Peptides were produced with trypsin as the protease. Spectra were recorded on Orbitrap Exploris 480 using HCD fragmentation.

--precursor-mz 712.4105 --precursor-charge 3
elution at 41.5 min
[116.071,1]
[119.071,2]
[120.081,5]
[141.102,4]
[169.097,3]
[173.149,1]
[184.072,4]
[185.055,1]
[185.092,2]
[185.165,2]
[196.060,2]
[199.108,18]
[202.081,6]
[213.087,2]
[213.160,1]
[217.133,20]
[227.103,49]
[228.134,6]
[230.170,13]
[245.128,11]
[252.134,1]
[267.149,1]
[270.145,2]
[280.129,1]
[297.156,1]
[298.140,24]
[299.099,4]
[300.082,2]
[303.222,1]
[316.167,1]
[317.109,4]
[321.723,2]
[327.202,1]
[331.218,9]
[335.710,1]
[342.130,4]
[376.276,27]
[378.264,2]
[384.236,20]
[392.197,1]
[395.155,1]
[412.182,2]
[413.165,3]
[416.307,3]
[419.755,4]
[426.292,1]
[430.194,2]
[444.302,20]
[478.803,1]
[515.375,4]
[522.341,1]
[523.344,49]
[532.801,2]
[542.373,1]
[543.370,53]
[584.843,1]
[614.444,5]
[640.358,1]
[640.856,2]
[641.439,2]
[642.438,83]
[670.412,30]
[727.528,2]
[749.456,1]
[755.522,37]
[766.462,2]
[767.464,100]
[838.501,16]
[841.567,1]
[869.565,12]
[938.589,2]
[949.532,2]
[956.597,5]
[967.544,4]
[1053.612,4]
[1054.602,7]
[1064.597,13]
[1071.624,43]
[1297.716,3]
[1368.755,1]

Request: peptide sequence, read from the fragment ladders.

The precursor ion at m/z 712.4105 carries charge 3+, so its neutral mass is 2134.210 Da.

The y-ion series, read from the C-terminus, with a start of 19.018 (water plus a proton):
y1 376.276: +357.258 = K(+229.16)
y2 523.344: +147.068 = F
y3 670.412: +147.068 = F
y4 767.464: +97.052 = P
y5 838.501: +71.037 = A
y6 967.544: +129.043 = E
y7 1064.597: +97.053 = P
Subtract the last y ion from the whole peptide (MH+): 1070.62 = a gap (residues unknown)

b ions, from the N-terminus, starting at a proton (1.007):
b1 331.218: +330.211 = T with the terminal +229.16
b2 444.302: +113.084 = L/I
b3 543.370: +99.068 = V
b4 642.438: +99.068 = V
b5 755.522: +113.084 = L/I
b6 869.565: +114.043 = N
b7 956.597: +87.032 = S
b8 1071.624: +115.027 = D
b10 1297.716: +226.092 = a gap consistent with E + P
b11 1368.755: +71.039 = A

(tmt)-TIVVINSDPEAPFFK(tmt) is the matched peptide, and its calculated mass is 2134.208 Da. The mass differences alone cannot distinguish L from I.

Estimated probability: 99%
Ions assigned:
  767.464 y4
  642.438 b4
  543.370 b3
  227.103 internal-PE
  523.344 y2
  1071.624 b8
  755.522 b5
  670.412 y3
  376.276 y1
  298.140 internal-PEA
  384.236 y4^2
  217.133 internal-PF-CO
  444.302 b2
  199.108 internal-PE-CO
  838.501 y5
  230.170 tag ion
  1064.597 y7
  869.565 b6
  245.128 internal-PF
  331.218 b1
  1054.602 b8-NH3
  202.081 internal-NS
  228.134 internal-IN
  956.597 b7
  120.081 imm F
  614.444 a4
  419.755 y5^2
  515.375 a3
  967.544 y6
  141.102 internal-AP-CO
  1053.612 b8-H2O
  299.099 internal-NSD-H2O
  184.072 internal-NS-H2O
  342.130 internal-DPE
  317.109 internal-NSD
  416.307 a2
  169.097 internal-AP
  413.165 internal-DPEA
  1297.716 b10
  532.801 y7^2
  185.092 internal-DP-CO
  430.194 internal-INSD
  727.528 a5
  949.532 y6-H2O
  213.087 internal-DP
  185.165 internal-IV-CO
  938.589 b7-H2O
  392.197 internal-PFF
  749.456 y4-H2O
  213.160 internal-IV
  1368.755 b11
  316.167 internal-APF
  280.129 internal-PEA-H2O
  303.222 a1
  327.202 internal-VIN
  426.292 b2-H2O
  841.567 a6
  335.710 y3^2